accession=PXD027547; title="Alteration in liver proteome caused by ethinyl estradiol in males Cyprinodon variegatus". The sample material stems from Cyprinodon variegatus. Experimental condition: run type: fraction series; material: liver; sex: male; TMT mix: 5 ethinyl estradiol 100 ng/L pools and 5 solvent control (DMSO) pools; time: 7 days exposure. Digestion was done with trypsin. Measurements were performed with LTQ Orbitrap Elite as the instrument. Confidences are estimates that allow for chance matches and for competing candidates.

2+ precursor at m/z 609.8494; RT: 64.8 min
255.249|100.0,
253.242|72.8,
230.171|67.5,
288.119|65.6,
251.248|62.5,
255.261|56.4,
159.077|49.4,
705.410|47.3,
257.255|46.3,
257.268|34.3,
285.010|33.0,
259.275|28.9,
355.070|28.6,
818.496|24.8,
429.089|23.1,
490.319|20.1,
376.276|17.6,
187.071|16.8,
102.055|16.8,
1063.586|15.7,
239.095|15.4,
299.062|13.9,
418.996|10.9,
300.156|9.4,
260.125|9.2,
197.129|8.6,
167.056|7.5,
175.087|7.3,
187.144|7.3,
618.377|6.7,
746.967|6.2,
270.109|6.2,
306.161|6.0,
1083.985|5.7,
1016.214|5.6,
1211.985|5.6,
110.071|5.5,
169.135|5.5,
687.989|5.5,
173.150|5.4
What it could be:
1. TGEILSQNK[TMT6plex] (almost certain, 99%)
Molecular formula: C49[13C]4H92N13[15N]O18
Monoisotopic mass: 1217.6819 Da
Precursor error: +2.0 ppm
Intensity explained: 35%
Cleavages seen: 7 of 8
Neutral mass: 1217.684 Da
Ions assigned:
102.055,imm. E
159.077,b2
230.171,tag ion
260.125,a3
270.109,b3-H2O
288.119,b3
300.156,GEI internal
376.276,y1
490.319,y2
618.377,y3
705.410,y4
818.496,y5